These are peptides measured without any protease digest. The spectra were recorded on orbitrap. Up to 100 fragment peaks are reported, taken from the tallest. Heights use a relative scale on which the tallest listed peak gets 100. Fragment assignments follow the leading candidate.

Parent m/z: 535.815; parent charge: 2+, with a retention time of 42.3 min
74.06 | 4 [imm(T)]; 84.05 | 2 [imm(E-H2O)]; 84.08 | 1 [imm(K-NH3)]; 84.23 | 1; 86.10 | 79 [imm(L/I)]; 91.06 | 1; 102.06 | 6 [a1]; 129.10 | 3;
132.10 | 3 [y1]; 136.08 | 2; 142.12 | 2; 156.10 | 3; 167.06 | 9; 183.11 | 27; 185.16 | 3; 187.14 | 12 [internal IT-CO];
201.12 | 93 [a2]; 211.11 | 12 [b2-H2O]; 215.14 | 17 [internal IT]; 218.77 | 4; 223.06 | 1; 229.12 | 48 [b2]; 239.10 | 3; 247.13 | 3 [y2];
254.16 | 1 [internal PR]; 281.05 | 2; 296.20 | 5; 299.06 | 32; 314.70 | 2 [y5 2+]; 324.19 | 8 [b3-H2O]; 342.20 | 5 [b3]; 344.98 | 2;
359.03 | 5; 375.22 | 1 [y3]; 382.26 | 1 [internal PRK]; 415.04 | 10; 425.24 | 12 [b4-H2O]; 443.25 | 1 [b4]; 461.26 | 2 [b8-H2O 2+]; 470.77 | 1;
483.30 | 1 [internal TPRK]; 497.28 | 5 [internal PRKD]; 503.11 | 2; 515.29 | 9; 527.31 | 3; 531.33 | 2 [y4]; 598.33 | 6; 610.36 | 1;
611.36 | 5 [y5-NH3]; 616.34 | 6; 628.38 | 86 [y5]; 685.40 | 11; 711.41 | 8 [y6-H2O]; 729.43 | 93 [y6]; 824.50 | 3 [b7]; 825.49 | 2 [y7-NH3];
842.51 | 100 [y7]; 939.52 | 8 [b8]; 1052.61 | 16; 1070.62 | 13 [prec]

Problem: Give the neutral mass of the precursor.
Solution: 1069.615 Da = 2 × (m/z − 1.00728).

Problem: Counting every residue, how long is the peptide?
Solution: 9 amino acid residues.

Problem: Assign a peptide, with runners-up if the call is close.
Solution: EVITPRKDL (almost certain, 99%)

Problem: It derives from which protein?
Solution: RNA cytidine acetyltransferase (NAT10, Q9H0A0), residues 683 to 691.

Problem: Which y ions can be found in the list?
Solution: y1, y2, y3, y4, y5, y6 and y7.

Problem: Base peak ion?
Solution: The identity of the m/z 842.51 peak is y7: the last 7 residues (ITPRKDL), charge 1+.